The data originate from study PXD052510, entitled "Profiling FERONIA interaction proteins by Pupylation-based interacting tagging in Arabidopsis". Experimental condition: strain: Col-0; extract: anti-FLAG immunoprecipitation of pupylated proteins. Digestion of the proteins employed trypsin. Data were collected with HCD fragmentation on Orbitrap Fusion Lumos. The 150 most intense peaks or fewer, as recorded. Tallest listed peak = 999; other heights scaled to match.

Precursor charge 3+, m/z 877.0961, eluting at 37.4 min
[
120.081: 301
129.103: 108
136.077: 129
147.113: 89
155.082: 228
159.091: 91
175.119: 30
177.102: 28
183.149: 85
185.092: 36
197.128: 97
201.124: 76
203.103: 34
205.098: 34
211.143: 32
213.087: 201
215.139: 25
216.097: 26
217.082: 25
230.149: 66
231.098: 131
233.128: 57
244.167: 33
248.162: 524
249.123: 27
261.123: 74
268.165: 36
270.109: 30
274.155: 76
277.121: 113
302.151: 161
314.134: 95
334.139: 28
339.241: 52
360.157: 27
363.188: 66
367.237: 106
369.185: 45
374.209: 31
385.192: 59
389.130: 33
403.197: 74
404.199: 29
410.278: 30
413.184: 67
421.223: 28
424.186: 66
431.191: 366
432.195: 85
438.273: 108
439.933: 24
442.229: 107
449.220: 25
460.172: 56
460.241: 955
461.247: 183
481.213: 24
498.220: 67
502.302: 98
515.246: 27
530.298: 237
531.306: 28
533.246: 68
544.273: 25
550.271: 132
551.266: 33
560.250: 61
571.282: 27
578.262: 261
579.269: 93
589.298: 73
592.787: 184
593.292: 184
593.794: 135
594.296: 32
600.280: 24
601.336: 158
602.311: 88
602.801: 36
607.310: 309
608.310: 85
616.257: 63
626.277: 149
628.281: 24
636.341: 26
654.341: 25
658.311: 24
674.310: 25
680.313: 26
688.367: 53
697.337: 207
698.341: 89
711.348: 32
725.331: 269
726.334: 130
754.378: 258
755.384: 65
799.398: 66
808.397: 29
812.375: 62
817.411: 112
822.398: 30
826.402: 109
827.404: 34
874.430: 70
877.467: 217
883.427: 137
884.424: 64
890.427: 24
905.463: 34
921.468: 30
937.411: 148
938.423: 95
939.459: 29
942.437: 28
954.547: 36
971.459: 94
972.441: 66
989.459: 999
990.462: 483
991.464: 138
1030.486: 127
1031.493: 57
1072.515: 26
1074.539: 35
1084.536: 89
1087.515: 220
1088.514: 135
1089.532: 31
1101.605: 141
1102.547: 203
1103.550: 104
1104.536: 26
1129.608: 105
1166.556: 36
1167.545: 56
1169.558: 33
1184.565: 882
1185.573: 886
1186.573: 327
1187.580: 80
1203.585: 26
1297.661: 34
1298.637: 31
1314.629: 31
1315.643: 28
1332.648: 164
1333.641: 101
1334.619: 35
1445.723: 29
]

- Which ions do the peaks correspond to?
  147.113 -> y1 +K; 248.162 -> y2 +T; 363.188 -> y3 +D; 460.241 -> y4 +P; 607.310 -> y5 +F; 754.378 -> y6 +F; 883.427 -> y7 +E; 1030.486 -> y8 +F; 1087.515 -> y9 +G; 1184.565 -> y10 +P; 592.787 -> y10^2; 1297.661 -> y11 +L; 971.459 -> y17^2; 261.123 -> b2 +YP; 374.209 -> b3 +I; 530.298 -> b5 +GV; 601.336 -> b6 +A; 688.367 -> b7 +S; 817.411 -> b8 +E; 874.430 -> b9 +G; 989.459 -> b10 +D; 1102.547 -> b11 +I; 1203.585 -> b12 +T; 1332.648 -> b13 +E; 1445.723 -> b14 +L; 129.103 -> y1-H2O; 230.149 -> y2-H2O; 442.229 -> y4-H2O; 589.298 -> y5-H2O; 369.185 -> y6-NH3^2; 1166.556 -> y10-H2O; 1167.545 -> y10-NH3; 799.398 -> b8-H2O; 1084.536 -> b11-H2O; 1185.573 -> b12-H2O; 1314.629 -> b13-H2O; 233.128 -> a2; 502.302 -> a5; 155.082 -> internal-PG; 177.102 -> internal-GF-CO; 183.149 -> internal-PI-CO; 185.092 -> internal-PD-CO; 197.128 -> internal-IT-H2O; 203.103 -> internal-TE-CO; 205.098 -> internal-GF; 211.143 -> internal-PI; 213.087 -> internal-PD; 215.139 -> internal-IT; 217.082 -> internal-SE; 231.098 -> internal-TE; 249.123 -> internal-FE-CO; 268.165 -> internal-PIG; 277.121 -> internal-FE; 302.151 -> internal-PGF; 314.134 -> internal-PDT; 334.139 -> internal-GFE; 360.157 -> internal-FPD; 367.237 -> internal-PIGV; 389.130 -> internal-SEGD; 424.186 -> internal-FEF; 431.191 -> internal-PGFE; 438.273 -> internal-PIGVA; 481.213 -> internal-GFEF; 578.262 -> internal-PGFEF; 725.331 -> internal-PGFEFF; 120.081 -> F immonium; 136.077 -> Y immonium; 432.195 -> internal-PGFE M+1; 461.247 -> y4 M+1; 531.306 -> b5 M+1; 579.269 -> internal-PGFEF M+1; 593.292 -> y10^2 M+1; 593.794 -> y10^2 M+2; 594.296 -> y10^2 M+3; 608.310 -> y5 M+1; 726.334 -> internal-PGFEFF M+1; 755.384 -> y6 M+1; 884.424 -> y7 M+1; 990.462 -> b10 M+1; 991.464 -> b10 M+2; 1031.493 -> y8 M+1; 1088.514 -> y9 M+1; 1103.550 -> b11 M+1; 1186.573 -> b12-H2O M+1; 1187.580 -> b12-H2O M+2; 1315.643 -> b13-H2O M+1; 1333.641 -> b13 M+1

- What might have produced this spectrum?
  YPIGVASEGDITELPGFEFFPDTK
Certainty: near certain

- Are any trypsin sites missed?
  Zero.